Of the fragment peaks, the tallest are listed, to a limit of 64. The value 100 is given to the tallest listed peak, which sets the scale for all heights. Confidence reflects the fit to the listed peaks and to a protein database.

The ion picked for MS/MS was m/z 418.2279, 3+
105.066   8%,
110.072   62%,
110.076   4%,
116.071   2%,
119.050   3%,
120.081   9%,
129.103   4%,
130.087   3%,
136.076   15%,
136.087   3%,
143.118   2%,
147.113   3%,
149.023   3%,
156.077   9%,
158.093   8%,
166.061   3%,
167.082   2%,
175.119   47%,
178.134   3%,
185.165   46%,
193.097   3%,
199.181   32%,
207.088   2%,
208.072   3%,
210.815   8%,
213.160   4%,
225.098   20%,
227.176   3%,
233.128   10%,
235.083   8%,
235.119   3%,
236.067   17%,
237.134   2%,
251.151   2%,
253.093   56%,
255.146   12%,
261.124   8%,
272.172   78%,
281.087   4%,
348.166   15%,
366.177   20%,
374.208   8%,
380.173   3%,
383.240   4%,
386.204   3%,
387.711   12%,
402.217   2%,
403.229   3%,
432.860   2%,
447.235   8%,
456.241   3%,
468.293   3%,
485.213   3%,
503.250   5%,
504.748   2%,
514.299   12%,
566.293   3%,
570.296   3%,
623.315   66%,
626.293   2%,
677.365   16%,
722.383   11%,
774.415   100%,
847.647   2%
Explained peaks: y1 +R 175.119, y2 +P 272.172, y4 +LE 514.299, y5 +Y 677.365, y6 +P 774.415, y6++ 387.711, y7++ +H 456.241, y9++ +ID 570.296, b2 +LI 227.176, y1-NH3 158.093, y2-NH3 255.146, y7-H2O++ 447.235, y8-H2O++ 504.748, a2 199.181, internal DH-CO 225.098, internal PY-CO 233.128, internal HP 235.119, internal DH 253.093, internal PY 261.124, internal IDH 366.177, internal PYL 374.208, internal PYLE 503.250, imm. H 110.072, imm. Y 136.076
Possible sequences:
#1 LIDHPYLEPR: 99%
PTMs: none | Mass error: +0.6 ppm | Intensity explained: 65% | Cleavages seen: 8 of 9 | Source protein: Serine/threonine-protein phosphatase 2A activator (PTPA, Q15257) | Location: 262-271 | Organism: Homo sapiens | Measured neutral mass: 1251.662 Da | Residues the ladder does not order: L7-E8

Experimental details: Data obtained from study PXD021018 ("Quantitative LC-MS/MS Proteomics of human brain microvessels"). Sampled organism(s): Homo sapiens. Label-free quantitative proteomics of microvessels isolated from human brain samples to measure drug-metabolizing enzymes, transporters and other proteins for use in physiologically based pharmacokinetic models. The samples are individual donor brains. Brain microvessel protein solubilised with sodium deoxycholate, FASP digestion with Lys-C and trypsin, C18 desalting; 180 min reversed-phase gradient on UltiMate 3000 nanoLC coupled to Q Exactive HF, positive mode data-dependent acquisition. Sample conditions: material: brain microvessels; extract: tryptic peptides (FASP). The enzyme used for digestion was trypsin. Fragmentation: HCD; instrument: Q Exactive HF.